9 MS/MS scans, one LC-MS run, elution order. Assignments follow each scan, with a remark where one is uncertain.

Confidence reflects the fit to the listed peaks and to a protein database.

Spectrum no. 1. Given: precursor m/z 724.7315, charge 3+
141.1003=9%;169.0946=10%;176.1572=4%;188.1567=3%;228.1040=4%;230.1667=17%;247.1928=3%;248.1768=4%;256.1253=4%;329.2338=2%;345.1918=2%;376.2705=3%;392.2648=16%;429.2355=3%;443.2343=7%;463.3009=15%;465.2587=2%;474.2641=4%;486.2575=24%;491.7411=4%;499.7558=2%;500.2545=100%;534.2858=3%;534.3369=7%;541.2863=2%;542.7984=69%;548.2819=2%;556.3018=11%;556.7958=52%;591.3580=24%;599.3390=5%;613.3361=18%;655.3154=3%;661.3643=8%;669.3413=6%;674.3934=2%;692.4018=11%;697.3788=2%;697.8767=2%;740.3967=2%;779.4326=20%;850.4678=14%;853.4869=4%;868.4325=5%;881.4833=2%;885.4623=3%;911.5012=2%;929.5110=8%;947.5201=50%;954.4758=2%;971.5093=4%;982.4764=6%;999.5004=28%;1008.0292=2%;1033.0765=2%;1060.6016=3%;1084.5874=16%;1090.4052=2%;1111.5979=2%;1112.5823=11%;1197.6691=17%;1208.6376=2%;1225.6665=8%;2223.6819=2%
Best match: no peptide assigned

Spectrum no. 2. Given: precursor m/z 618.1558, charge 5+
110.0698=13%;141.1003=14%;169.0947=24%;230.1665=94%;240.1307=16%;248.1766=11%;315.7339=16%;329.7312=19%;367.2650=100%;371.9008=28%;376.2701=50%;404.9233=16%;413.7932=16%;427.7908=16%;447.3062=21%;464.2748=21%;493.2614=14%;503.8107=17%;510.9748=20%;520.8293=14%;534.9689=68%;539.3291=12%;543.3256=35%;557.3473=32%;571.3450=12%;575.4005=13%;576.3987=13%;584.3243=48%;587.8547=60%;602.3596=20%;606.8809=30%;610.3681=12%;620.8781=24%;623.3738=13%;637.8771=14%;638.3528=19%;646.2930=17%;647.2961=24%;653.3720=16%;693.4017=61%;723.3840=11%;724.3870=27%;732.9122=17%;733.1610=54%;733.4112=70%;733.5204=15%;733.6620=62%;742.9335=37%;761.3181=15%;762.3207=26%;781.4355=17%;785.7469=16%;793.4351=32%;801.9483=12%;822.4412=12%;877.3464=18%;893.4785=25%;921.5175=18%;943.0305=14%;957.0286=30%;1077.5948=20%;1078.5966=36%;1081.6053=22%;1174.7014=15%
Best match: [+229.1629]-AK[+229.1629]PVWYAGRDPAAAPATGN[+0.9840]K[+229.1629]K[+229.1629] 98%
Backbone bonds with an ion: 12 of 20; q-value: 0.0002
Matched peaks:
376.2701  y1
733.5204  y2
367.2650  y2++
503.8107  y5++
539.3291  y6++
1174.7014  y7
587.8547  y7++
623.3738  y8++
742.9335  y11++
329.7312  b2++
427.7908  b4++
520.8293  b5++
602.3596  b6++
637.8771  b7++
801.9483  b10++
534.9689  b10+++
921.5175  b13++
957.0286  b14++
638.3528  b14+++
793.4351  b10-NH3++
240.1307  PAA internal
230.1665  tag ion

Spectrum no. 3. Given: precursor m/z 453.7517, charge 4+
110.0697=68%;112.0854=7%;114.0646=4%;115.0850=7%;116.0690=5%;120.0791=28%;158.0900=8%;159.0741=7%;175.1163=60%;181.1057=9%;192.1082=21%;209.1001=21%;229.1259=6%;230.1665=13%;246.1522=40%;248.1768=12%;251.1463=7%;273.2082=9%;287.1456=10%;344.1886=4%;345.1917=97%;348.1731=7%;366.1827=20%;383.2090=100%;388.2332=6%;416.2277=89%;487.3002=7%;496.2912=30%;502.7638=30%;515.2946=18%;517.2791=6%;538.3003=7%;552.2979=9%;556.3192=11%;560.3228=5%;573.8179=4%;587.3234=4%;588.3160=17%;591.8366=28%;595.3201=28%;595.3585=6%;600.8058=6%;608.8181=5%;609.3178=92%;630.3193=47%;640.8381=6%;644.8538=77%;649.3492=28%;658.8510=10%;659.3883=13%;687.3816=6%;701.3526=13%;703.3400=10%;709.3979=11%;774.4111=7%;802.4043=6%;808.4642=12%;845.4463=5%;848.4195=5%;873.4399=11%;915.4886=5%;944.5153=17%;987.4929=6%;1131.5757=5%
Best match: [+229.1629]-N[+0.9840]AVDAFRVNVIHAR 99%
Backbone bonds with an ion: 13 of 13; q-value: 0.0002
Matched peaks:
175.1163  y1
246.1522  y2
383.2090  y3
192.1082  y3++
496.2912  y4
595.3585  y5
709.3979  y6
808.4642  y7
556.3192  y9++
591.8366  y10++
649.3492  y11++
345.1917  b1
416.2277  b2
515.2946  b3
630.3193  b4
701.3526  b5
848.4195  b6
502.7638  b7++
552.2979  b8++
609.3178  b9++
658.8510  b10++
158.0900  y1-NH3
229.1259  y2-NH3
366.1827  y3-NH3
640.8381  y11-NH3++
987.4929  b7-NH3
600.8058  b9-NH3++
388.2332  a2
487.3002  a3
181.1057  HA-CO internal
209.1001  HA internal
251.1463  IH internal
517.2791  FRVN internal
110.0697  immonium H
112.0854  immonium R-NH3
120.0791  immonium F
230.1665  tag ion

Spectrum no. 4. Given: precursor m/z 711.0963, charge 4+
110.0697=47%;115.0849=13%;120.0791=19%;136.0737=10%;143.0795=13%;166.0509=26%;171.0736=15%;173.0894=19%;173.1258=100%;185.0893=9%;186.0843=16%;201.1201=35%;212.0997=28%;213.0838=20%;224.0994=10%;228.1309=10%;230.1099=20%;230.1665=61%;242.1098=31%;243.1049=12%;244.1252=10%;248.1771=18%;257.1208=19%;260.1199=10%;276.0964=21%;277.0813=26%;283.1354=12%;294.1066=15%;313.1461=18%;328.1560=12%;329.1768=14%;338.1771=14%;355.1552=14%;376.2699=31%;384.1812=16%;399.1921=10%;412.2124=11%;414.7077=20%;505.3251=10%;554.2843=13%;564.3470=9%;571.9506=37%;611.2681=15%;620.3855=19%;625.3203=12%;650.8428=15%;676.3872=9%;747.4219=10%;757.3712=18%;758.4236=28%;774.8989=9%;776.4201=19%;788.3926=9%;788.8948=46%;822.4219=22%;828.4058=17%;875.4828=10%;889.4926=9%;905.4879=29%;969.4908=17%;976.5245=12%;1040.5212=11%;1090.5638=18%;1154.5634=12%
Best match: TVQTAAANAASTAATSAAQNAFK[+229.1629]GNQM[+15.9949] 90%
Backbone bonds with an ion: 10 of 26; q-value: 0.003
Matched peaks:
166.0509  y1
294.1066  y2
822.4219  y5
969.4908  y6
1040.5212  y7
1154.5634  y8
201.1201  b2
329.1768  b3
757.3712  b8
828.4058  b9
230.1099  y2-CH4SO
276.0964  y2-H2O
277.0813  y2-NH3
758.4236  y5-CH4SO
905.4879  y6-CH4SO
976.5245  y7-CH4SO
1090.5638  y8-CH4SO
412.2124  b4-H2O
554.2843  b6-H2O
625.3203  b7-H2O
173.1258  a2
242.1098  AST-H2O internal
244.1252  TAA internal
257.1208  AAN internal
260.1199  AST internal
328.1560  AAAN internal
676.3872  FK[+229.1629]GN internal
120.0791  immonium F
230.1665  tag ion

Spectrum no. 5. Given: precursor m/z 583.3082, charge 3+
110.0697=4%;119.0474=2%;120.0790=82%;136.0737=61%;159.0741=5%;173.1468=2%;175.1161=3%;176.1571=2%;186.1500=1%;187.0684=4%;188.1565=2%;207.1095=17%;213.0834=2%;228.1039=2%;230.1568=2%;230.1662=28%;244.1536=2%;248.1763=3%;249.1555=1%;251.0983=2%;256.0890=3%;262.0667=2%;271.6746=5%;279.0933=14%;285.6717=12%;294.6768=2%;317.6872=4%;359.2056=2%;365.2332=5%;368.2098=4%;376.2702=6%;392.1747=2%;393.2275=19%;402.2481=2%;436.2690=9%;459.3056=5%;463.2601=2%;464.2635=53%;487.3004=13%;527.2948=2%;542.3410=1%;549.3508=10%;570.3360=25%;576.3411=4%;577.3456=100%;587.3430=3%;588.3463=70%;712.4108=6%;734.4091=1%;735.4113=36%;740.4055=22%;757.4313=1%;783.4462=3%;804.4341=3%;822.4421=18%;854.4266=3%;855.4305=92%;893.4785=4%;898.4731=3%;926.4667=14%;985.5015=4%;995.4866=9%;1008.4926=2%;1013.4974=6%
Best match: [+229.1629]-YALYDASFET[-18.0106]K[+229.1629] 90%
Backbone bonds with an ion: 10 of 10; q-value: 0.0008
Matched peaks:
376.2702  y1
459.3056  y2
230.1568  y2++
588.3463  y3
294.6768  y3++
735.4113  y4
368.2098  y4++
822.4421  y5
893.4785  y6
393.2275  b1
464.2635  b2
577.3456  b3
740.4055  b4
855.4305  b5
926.4667  b6
1013.4974  b7
570.3360  y3-H2O
285.6717  y3-H2O++
359.2056  y4-H2O++
804.4341  y5-H2O
995.4866  b7-H2O
365.2332  a1
436.2690  a2
549.3508  a3
712.4108  a4
898.4731  a6
985.5015  a7
159.0741  AS internal
187.0684  DA internal
213.0834  ET[-18.0106] internal
251.0983  YD-CO internal
279.0933  YD internal
392.1747  LYD internal
120.0790  immonium F
136.0737  immonium Y
230.1662  tag ion

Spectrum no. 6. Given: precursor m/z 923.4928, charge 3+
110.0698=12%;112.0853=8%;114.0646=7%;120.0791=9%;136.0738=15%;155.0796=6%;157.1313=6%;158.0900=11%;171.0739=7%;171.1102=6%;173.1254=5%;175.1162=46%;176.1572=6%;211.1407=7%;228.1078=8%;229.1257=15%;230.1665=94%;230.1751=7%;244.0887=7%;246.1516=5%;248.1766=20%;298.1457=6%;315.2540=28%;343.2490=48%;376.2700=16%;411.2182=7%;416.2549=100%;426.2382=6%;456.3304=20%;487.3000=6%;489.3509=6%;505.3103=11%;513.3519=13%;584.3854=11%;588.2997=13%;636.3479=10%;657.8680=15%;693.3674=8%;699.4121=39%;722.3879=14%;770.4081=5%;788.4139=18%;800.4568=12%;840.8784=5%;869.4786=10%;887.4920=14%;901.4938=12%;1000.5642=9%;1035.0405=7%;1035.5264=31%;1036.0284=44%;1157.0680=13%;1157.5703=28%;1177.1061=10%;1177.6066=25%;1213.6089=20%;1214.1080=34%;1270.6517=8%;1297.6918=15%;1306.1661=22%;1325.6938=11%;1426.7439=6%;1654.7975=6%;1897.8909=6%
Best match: unidentified

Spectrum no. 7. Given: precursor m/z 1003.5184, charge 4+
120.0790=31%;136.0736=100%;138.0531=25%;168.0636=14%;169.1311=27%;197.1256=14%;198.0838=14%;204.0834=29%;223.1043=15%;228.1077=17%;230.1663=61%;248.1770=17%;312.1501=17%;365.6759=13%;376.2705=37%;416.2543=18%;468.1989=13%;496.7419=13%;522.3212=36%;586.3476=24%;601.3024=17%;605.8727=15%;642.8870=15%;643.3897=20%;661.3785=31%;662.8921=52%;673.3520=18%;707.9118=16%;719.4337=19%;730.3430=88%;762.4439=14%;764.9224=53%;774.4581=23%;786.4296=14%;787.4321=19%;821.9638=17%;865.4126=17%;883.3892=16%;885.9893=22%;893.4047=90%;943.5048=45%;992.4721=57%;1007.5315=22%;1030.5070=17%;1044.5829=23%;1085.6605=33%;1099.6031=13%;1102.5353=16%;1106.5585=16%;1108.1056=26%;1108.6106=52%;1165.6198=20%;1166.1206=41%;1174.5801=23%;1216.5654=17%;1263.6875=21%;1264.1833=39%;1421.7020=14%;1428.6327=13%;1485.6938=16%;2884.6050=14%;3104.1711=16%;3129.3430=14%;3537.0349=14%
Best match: [+229.1629]-GGQEEYVLSYEPVN[+0.9840]QQEVNYTRPVIILGPMK[+229.1629] with an M+1 precursor 65%; or [+229.1629]-GGQEEYVLSYEPVNQQ[+0.9840]EVNYTRPVIILGPMK[+229.1629] with an M+1 precursor 20%
Matched peaks, assuming the first:
376.2705  y1
661.3785  y4
774.4581  y5
1108.1056  y17++
1165.6198  y18++
1263.6875  y20++
601.3024  b4
730.3430  b5
893.4047  b6
992.4721  b7
586.3476  y3-H2O
1099.6031  y17-NH3++
1174.5801  b9-H2O
865.4126  a6
312.1501  PVN[+0.9840] internal
136.0736  immonium Y
230.1663  tag ion
1108.6106  y17++ M+1
1166.1206  y18++ M+1
1264.1833  y20++ M+1

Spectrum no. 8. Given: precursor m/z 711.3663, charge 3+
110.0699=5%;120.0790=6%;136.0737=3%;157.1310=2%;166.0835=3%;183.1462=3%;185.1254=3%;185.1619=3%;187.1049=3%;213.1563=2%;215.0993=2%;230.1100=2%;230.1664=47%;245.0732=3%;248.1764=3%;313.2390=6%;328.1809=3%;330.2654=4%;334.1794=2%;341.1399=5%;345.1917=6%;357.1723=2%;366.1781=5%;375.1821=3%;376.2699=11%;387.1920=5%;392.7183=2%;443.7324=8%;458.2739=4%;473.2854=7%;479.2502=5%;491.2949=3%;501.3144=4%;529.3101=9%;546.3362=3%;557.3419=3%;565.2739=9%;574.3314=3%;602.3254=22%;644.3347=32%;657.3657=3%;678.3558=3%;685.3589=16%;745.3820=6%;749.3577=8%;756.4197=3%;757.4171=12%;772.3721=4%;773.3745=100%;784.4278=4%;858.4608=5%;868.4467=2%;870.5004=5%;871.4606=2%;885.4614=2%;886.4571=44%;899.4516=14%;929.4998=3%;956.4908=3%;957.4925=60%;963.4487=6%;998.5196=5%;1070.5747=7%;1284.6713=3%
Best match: [+229.1629]-DLADELALVDVM[+15.9949]ED[-18.0106]K[+229.1629] 55%; or [+229.1629]-DLADELALVDVM[+15.9949]E[-18.0106]DK[+229.1629] 35%
Same sequence; the site is what is uncertain.
Matched peaks, assuming the first:
376.2699  y1
473.2854  y2
602.3254  y3
749.3577  y4
375.1821  y4++
963.4487  y6
345.1917  b1
458.2739  b2
529.3101  b3
644.3347  b4
773.3745  b5
886.4571  b6
957.4925  b7
1070.5747  b8
1284.6713  b10
685.3589  y4-CH4SO
366.1781  y4-H2O++
784.4278  y5-CH4SO
899.4516  y6-CH4SO
998.5196  y7-CH4SO
868.4467  b6-H2O
501.3144  a3
745.3820  a5
858.4608  a6
929.4998  a7
157.1310  LA-CO internal
185.1254  LA internal
185.1619  LV-CO internal
187.1049  VD-CO internal
213.1563  LV internal
215.0993  VD internal
245.0732  DE internal
328.1809  LVD internal
230.1664  tag ion

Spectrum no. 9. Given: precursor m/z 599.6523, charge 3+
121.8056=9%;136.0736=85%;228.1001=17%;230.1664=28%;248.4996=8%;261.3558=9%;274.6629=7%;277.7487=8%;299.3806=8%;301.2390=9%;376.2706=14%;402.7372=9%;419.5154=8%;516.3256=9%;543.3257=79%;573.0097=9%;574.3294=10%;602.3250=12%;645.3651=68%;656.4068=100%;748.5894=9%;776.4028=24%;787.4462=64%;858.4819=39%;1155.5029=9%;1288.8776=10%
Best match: [+229.1629]-VVDLMAYMAS[-18.0106]K[+229.1629]E 70%; or [+229.1629]-VVDLMAYMASK[+229.1629]E[-18.0106] 20%
Same sequence; the site is what is uncertain.
Matched peaks, assuming the first:
574.3294  y3
645.3651  y4
776.4028  y5
543.3257  b3
656.4068  b4
787.4462  b5
858.4819  b6
301.2390  a1
136.0736  immonium Y
230.1664  tag ion

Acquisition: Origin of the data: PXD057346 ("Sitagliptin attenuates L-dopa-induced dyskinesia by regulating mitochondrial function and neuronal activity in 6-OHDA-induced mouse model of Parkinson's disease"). The sample originates from Mus musculus. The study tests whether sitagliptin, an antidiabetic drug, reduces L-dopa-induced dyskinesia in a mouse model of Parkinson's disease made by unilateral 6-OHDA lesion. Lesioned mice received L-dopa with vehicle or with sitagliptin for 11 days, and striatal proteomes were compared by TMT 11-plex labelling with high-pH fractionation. The proteins underwent trypsin digestion. Precursors were fragmented using HCD; instrument: Orbitrap Exploris 240.